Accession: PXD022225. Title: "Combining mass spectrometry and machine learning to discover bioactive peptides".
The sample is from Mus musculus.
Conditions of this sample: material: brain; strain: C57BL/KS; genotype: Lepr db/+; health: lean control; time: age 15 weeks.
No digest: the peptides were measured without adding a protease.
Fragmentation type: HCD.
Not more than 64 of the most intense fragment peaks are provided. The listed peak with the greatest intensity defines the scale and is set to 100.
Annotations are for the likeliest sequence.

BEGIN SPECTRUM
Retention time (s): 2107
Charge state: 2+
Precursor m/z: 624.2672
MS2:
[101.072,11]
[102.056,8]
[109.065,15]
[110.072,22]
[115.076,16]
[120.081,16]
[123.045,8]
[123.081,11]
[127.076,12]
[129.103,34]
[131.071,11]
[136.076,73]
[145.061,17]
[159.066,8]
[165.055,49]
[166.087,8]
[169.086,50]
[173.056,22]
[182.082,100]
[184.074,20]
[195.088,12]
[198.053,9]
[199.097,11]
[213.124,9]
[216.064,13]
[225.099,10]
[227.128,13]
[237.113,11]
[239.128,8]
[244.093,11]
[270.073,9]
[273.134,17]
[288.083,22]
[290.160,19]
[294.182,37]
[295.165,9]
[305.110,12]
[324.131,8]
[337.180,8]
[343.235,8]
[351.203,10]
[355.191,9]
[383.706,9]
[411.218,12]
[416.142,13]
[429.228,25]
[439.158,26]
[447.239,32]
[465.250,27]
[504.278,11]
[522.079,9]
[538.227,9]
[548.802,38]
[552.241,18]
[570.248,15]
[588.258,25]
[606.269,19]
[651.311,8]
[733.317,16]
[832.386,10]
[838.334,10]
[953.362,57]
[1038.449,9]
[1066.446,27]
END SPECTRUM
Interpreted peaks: {"y(1)": 182.082, "y(2)": 295.165, "y(6)": 733.317, "y(7)": 832.386, "b(2)": 173.056, "b(3)": 288.083, "b(4)": 416.142, "b(8)": 838.334, "b(9)": 953.362, "b(10)": 1066.446, "b(3)-H2O": 270.073, "a(2)": 145.061, "a(10)": 1038.449, "int. GHE": 324.131, "int. GHED": 439.158, "immonium Q": 101.072, "immonium E": 102.056, "immonium H": 110.072, "immonium Y": 136.076}
Putative peptide: DGDQVGHEDLY
Confidence: 99%
Competing matches: none
Mods: none
Chemical formula: C52H74N14O22
Calculated monoisotopic mass: 1246.5102 Da
Intensity explained: 39%
Cleavages seen: 7 of 10
Protein: Proenkephalin-B (Pdyn, O35417)
Location: 189-199
Protein's organism: Mus musculus
Residues whose order the peaks leave open: D1-G2, G6-E8